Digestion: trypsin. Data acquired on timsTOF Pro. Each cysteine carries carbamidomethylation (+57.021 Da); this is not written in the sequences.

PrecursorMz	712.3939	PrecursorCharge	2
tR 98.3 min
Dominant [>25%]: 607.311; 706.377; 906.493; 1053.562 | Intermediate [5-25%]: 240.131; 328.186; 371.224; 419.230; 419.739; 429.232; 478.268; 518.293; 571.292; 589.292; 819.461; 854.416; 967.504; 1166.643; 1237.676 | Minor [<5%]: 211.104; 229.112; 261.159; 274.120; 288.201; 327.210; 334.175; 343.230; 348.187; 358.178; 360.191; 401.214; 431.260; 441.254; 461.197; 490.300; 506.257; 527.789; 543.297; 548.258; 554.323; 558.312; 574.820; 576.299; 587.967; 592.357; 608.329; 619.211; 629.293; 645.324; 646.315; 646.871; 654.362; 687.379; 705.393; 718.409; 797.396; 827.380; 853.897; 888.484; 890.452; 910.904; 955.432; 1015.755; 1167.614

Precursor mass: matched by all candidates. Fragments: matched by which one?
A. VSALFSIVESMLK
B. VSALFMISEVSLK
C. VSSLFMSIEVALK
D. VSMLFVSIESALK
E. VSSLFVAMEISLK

A: VSALFSIVESMLK. b and y ions matched in the spectrum: 11 for A, 6 for B, 1 for C, 1 for D and 1 for E.

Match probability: 0.99
Matched peaks: b3-H2O 240.13; LF internal 261.16; a4 343.23; b4 371.22; SALF internal 419.23; SIVE internal 429.23; y4 478.27; a5 490.30; b5 518.29; y10-H2O++ 574.82; y5-H2O 589.29; y5 607.31; y6 706.38; b7 718.41; y7 819.46; y8-H2O 888.48; y8 906.49; y9 1053.56; y10 1166.64; y11 1237.68
Looks chimeric with: EVVMLGYGSMIAR, charge 2, m/z 713.36; its peaks: b3 328.19; y7 797.40; y8 854.42; y9 967.50